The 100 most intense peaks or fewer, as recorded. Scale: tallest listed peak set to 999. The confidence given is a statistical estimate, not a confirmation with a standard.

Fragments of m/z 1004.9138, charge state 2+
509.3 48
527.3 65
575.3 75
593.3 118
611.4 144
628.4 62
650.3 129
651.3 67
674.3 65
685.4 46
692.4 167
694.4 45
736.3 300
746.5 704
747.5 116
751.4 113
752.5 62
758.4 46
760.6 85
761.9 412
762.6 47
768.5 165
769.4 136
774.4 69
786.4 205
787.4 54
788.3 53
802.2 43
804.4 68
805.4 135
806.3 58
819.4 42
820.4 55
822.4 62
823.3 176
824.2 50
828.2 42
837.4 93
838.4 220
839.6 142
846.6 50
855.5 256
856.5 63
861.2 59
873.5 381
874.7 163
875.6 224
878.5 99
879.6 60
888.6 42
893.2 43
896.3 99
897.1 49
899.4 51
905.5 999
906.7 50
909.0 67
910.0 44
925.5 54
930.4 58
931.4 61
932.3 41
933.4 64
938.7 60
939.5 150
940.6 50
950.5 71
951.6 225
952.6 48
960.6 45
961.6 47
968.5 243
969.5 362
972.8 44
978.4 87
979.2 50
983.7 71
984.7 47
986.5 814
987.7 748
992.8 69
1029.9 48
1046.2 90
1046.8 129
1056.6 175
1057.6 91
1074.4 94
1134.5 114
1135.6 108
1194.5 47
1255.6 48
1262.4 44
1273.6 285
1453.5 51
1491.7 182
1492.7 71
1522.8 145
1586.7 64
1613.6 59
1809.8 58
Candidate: AQPVC[Carbamidomethyl]GSDGHTYPSEC[Carbamidomethyl]ML, almost certain
Molecular formula: C82H125N23O30S3 | Calculated monoisotopic mass: 2007.8125 Da | Error: +0.3 ppm | Intensity explained: 22% | Bonds covered: 9 of 17 | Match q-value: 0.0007 | Protein match: Agrin (AGRN, O00468) | Residues: 563-580 | Taxon: Homo sapiens | Precursor neutral mass: 2007.813 Da | Stretches of unproven order: P3-V4, G6-D8, G9-T11, P13-E15, C16-M17
Fragment ions: {"736.3": "y6", "899.4": "y7", "1194.5": "y10", "1453.5": "y13", "1613.6": "y14", "1809.8": "y16", "905.5": "y16++", "969.5": "y17++", "1273.6": "b12", "1586.7": "b15", "939.5": "b17++", "896.3": "y16-H2O++", "855.5": "b9-NH3", "1255.6": "b12-H2O", "856.5": "b9-NH3 M+1"}

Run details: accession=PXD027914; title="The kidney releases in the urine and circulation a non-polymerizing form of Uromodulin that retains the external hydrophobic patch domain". Source species: Homo sapiens. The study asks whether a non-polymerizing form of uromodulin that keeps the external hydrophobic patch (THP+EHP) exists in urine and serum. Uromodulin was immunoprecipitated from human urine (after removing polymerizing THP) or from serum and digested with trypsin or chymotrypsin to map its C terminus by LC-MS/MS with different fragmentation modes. Conditions of this sample: method: Orbitrap Fusion Lumos, chymotrypsin digest, CID. Protease: chymotrypsin. Dissociation method: CID. The fragment scans are low resolution (about ±0.5 m/z).